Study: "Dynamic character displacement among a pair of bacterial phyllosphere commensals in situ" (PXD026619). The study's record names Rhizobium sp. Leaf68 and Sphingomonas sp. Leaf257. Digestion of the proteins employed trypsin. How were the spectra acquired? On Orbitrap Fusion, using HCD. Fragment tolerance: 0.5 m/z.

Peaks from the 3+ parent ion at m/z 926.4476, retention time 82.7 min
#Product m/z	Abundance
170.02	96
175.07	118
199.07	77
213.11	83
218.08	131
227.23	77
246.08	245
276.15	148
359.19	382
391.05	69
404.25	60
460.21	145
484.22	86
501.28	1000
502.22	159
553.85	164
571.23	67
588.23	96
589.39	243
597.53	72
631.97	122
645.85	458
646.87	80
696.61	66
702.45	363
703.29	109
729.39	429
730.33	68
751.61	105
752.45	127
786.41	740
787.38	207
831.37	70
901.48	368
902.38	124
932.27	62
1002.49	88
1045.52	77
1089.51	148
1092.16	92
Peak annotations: 175.07 -> y1, 276.15 -> y2, 404.25 -> y3, 501.28 -> y4, 729.39 -> y6, 786.41 -> y7, 901.48 -> y8, 1002.49 -> y9, 1089.51 -> y10, 246.08 -> b2, 359.19 -> b3, 460.21 -> b4, 588.23 -> b6, 553.85 -> b11²⁺, 645.85 -> b13²⁺, 702.45 -> b14²⁺, 484.22 -> y4-NH3, 571.23 -> b6-NH3, 218.08 -> a2, 502.22 -> y4 M+1, 730.33 -> y6 M+1, 902.38 -> y8 M+1
Peptide: NMITGAAQM[Oxidation]DGAILVVSSTDGPMPQTR - 0.99
Modifications: oxidation on M9 | Error: +0.6 ppm | Matched intensity: 75% | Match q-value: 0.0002 | Order taken from the database: N1-M2, G5-A6, A7-G11, A12-I13, V15-S17, P22-M23